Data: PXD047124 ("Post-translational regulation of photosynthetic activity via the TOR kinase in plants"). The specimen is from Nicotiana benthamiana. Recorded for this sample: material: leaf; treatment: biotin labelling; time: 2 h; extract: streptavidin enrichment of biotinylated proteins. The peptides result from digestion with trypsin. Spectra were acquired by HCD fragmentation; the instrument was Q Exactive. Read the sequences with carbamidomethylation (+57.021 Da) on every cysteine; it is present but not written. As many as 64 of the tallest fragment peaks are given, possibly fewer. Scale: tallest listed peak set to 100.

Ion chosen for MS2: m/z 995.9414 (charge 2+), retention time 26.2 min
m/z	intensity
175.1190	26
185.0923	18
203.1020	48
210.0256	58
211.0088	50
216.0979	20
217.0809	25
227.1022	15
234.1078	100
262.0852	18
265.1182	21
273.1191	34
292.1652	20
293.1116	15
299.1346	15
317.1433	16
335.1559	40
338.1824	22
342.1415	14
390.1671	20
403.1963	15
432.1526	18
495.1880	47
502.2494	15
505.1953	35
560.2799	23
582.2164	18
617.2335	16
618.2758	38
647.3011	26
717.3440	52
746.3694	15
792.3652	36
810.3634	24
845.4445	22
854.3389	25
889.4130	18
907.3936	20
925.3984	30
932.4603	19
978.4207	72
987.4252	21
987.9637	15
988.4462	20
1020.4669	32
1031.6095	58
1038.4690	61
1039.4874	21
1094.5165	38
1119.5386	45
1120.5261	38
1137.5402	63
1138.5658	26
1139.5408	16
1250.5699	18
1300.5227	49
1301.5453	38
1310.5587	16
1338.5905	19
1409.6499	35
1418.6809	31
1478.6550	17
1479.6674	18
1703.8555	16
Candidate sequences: {"EYKPEYDIVSNASCTTN": 0.99}
Chemical formula: C84H127N21O33S
Monoisotopic mass: 1989.8626 Da
Mass error: +2.8 ppm
Bond coverage: 10 of 16
Residues whose order the peaks leave open: E1-Y2, K3-E5, S10-A12, T16-N17
Assigned peaks:
234.11: y2
335.16: y3
495.19: y4
582.22: y5
293.11: b2
647.30: b5
810.36: b6
925.40: b7
1038.47: b8
1137.54: b9
1409.65: b12
216.10: y2-H2O
217.08: y2-NH3
317.14: y3-H2O
403.20: b3-H2O
1020.47: b8-H2O
1119.54: b9-H2O
1120.53: b9-NH3
1479.67: b13-NH3
265.12: a2
987.43: prec-NH3^2+
185.09: internal TT-H2O
203.10: internal TT
227.10: internal PE
262.09: internal CT
273.12: internal SNA
292.17: internal YK
390.17: internal PEY
618.28: internal PEYDI
717.34: internal PEYDIV